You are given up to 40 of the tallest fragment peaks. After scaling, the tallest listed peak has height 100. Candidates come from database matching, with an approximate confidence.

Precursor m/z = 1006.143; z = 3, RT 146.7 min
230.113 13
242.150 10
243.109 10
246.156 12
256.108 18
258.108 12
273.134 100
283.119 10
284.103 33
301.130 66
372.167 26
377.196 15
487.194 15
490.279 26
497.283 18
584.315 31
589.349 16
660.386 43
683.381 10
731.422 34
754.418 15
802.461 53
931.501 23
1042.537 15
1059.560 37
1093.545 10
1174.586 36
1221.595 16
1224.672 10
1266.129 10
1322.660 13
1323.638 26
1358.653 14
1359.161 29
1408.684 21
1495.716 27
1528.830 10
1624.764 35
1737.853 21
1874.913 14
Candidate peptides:
* NWADAQSQIQHIESSFDQEAAAVLMAR, firm
Elemental formula: C129H198N38O44S
Monoisotopic mass: 3015.4145 Da
Backbone bonds with an ion: 18 of 26
Protein match: Protein transport protein SEC23 (sec23b, A0A8C4IAY9)
Protein positions: 503-529
Residues the ladder does not order: N1-W2, A5-Q10, S15-F16, A26-R27
Fragment assignments:
246.156  y2
377.196  y3
490.279  y4
589.349  y5
660.386  y6
731.422  y7
802.461  y8
931.501  y9
1059.560  y10
1174.586  y11
1408.684  y13
1495.716  y14
1624.764  y15
1737.853  y16
1874.913  y17
1358.653  y25 2+
301.130  b2
372.167  b3
487.194  b4
1042.537  y10-NH3
1221.595  y22-NH3 2+
283.119  b2-H2O
284.103  b2-NH3
273.134  a2
230.113  internal-QE-CO
242.150  internal-QI
258.108  internal-QE
1359.161  y25 2+ M+1

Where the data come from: Organism(s): Dicentrarchus labrax. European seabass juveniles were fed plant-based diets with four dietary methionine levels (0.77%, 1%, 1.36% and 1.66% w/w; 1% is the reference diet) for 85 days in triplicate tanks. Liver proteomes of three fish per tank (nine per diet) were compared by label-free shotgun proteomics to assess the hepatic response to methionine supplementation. Sample details: material: liver; time: 85 days of feeding. Cleaved with trypsin. Mass spectrometer used: Q Exactive.